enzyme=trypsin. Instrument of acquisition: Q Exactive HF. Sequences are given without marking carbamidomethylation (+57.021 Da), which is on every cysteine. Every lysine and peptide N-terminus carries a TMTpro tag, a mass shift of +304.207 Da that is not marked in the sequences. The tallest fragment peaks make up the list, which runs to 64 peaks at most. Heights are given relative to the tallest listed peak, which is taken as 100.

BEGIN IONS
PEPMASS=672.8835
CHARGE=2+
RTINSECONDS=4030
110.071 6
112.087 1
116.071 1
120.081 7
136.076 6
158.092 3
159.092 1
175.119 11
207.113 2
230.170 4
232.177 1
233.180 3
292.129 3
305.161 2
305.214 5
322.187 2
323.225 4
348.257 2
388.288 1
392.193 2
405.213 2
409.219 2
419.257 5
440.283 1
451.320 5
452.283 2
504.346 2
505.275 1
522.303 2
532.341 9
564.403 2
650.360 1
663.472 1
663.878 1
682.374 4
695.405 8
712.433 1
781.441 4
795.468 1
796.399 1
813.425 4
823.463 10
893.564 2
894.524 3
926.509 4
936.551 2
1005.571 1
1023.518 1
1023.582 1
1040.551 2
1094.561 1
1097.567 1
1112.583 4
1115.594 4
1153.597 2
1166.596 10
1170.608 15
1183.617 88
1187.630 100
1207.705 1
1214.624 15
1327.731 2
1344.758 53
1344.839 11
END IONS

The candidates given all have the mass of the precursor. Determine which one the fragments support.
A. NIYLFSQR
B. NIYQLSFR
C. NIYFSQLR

Candidate B, NIYQLSFR. Matched b and y ions stand at 7 for A, 13 for B and 7 for C.

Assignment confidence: very strong, 99%
Annotation:
- y(1), 175.119
- y(2), 322.187
- y(3), 409.219
- y(4), 522.303
- y(5), 650.360
- y(6), 813.425
- y(7), 926.509
- b(1), 419.257
- b(2), 532.341
- b(3), 695.405
- b(4), 823.463
- b(5), 936.551
- b(6), 1023.582
- y(1)-NH3, 158.092
- y(2)-NH3, 305.161
- y(3)-NH3, 392.193
- y(4)-NH3, 505.275
- y(6)-NH3, 796.399
- b(6)-H2O, 1005.571
- a(2), 504.346
- a(4), 795.468
- precursor-H2O^2, 663.878
- precursor, 1344.758
- immonium R-NH3, 112.087
- immonium F, 120.081
- immonium Y, 136.076
- cleaved tag, 305.214